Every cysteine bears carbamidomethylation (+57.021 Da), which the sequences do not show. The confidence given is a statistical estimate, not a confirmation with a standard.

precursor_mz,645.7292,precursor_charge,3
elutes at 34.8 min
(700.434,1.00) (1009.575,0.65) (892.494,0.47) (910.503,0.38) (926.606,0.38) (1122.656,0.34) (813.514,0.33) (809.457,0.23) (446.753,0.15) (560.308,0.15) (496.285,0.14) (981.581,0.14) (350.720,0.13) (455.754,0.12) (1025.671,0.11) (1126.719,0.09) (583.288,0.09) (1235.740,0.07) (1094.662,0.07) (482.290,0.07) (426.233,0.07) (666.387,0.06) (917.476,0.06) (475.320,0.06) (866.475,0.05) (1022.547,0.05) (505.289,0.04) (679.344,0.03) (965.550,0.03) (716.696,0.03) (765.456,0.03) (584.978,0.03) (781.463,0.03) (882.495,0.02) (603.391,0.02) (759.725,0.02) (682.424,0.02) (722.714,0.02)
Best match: AERPELLTVILPQSLKK [confident, 99%]
Molecular formula: C88H155N23O25; Theoretical neutral mass: 1934.1564 Da; Precursor mass error: +4.8 ppm; Intensity explained: 89%; Measured neutral mass: 1934.166 Da; Residues the ladder does not order: A1-E5, S14-K17
Peak labels: y4 475.320; y5 +Q 603.391; y6 +P 700.434; y6++ 350.720; y7 +L 813.514; y8 +I 926.606; y9 +V 1025.671; y10 +T 1126.719; b5 583.288; b7 +LL 809.457; b8 +T 910.503; b8++ 455.754; b9 +V 1009.575; b9++ 505.289; b10 +I 1122.656; b11 +L 1235.740; y6-H2O 682.424; b6-NH3 679.344; b8-H2O 892.494; b8-H2O++ 446.753; b9-H2O++ 496.285; a7 781.463; a9 981.581; a10 1094.662; int. LPQS 426.233

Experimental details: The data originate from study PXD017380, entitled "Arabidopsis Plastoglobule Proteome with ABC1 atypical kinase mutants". Organism of origin: Arabidopsis thaliana. The sample: strain: Col-0; time: 2.5 weeks growth; medium: soil, 16 hour photoperiod. Cleaved with trypsin. Measured on Q Exactive.